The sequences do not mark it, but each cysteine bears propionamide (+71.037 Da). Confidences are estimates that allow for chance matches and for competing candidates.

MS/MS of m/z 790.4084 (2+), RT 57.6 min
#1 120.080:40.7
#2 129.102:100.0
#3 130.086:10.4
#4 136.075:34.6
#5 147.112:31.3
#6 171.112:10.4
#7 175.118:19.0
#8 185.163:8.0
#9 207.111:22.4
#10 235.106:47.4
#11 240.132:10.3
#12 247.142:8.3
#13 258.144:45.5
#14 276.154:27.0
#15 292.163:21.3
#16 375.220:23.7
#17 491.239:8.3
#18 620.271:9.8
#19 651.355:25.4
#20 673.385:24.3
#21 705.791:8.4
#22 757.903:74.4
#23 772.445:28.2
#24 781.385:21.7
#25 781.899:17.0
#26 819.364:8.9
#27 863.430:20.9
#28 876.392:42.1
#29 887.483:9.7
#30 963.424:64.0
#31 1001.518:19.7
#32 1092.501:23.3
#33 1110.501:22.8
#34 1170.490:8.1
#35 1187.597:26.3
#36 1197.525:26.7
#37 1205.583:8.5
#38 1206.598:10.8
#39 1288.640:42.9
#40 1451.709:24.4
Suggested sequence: KYTWNDVGQLVEK [0.99]
Calculated monoisotopic mass: 1578.8042 Da
Mass error: -1.2 ppm
Share of listed intensity explained: 52%
Bonds covered: 11 of 12
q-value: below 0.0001
From protein: Glycogen debranching enzyme (AGL, P35573)
Position in protein: 191-203
Peak assignments: {"y1-H2O+": 129.10, "y2-H2O+": 258.14, "y11+": 1288.64, "imm Y": 136.08, "y1+": 147.11, "y7+": 772.45, "y2+": 276.15, "y10+": 1187.60, "y12+": 1451.71, "y6+": 673.39, "y3+": 375.22, "b9+": 1092.50, "precursor-H2O++": 781.39, "b2+": 292.16, "y9+": 1001.52, "precursor-NH3++": 781.90, "y1-NH3+": 130.09, "y8+": 887.48, "b10+": 1205.58}

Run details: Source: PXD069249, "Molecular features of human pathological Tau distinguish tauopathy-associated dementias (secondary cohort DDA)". Sample source (organism): Homo sapiens. Brain homogenised, sarkosyl-insoluble fraction isolated, FASP digestion with trypsin, C18 desalting; nanoLC (120 min gradient, C18) on Q Exactive, label-free DDA with HCD. Sample conditions: material: brain tissue, Brodmann area 39; extract: sarkosyl-insoluble fraction; clinical group: Pick's disease. Peptides were produced with trypsin as the protease. MS2 spectra: HCD, acquired on Q Exactive HF.